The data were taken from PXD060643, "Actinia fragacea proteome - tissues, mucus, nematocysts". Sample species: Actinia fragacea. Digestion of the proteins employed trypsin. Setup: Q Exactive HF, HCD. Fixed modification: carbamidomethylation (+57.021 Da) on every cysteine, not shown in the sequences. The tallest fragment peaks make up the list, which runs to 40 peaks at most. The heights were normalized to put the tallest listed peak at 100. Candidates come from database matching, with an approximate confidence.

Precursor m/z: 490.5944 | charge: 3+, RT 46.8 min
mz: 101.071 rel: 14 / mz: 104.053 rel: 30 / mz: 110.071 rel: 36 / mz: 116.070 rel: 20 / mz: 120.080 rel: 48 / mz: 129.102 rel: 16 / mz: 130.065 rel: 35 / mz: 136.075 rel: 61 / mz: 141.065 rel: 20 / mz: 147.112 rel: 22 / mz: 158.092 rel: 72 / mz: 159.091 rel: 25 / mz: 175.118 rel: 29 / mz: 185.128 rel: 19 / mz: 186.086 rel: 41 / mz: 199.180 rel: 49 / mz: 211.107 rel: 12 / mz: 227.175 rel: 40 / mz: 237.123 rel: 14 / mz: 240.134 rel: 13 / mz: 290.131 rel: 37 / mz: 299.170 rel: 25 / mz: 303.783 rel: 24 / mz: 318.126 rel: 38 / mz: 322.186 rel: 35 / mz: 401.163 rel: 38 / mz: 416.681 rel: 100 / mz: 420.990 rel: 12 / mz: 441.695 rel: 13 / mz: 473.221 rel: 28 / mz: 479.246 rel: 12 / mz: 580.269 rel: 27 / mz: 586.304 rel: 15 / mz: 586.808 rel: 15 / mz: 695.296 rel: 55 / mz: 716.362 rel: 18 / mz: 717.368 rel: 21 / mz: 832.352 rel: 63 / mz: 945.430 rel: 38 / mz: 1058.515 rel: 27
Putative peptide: NALILIHDEEFR, probability 99%
Mods: none; Calculated monoisotopic mass: 1468.7674 Da; Mass error: -4.1 ppm; Matched intensity: 61%; Bonds covered: 9 of 11; Neutral mass: 1468.761 Da; Order not shown by the fragments: N1-A2
Labelled peaks:
* 110.07 = Imm-H
* 120.08 = Imm-F
* 158.09 = a2
* 175.12 = y1
* 185.13 = internal-AL
* 186.09 = b2
* 199.18 = internal-LI-CO
* 227.18 = internal-LI
* 299.17 = b3
* 322.19 = y2
* 416.68 = y6^2
* 473.22 = y7^2
* 580.27 = y4
* 586.30 = y9^2
* 586.81 = y9^2 M+1
* 695.30 = y5
* 832.35 = y6
* 945.43 = y7
* 1058.52 = y8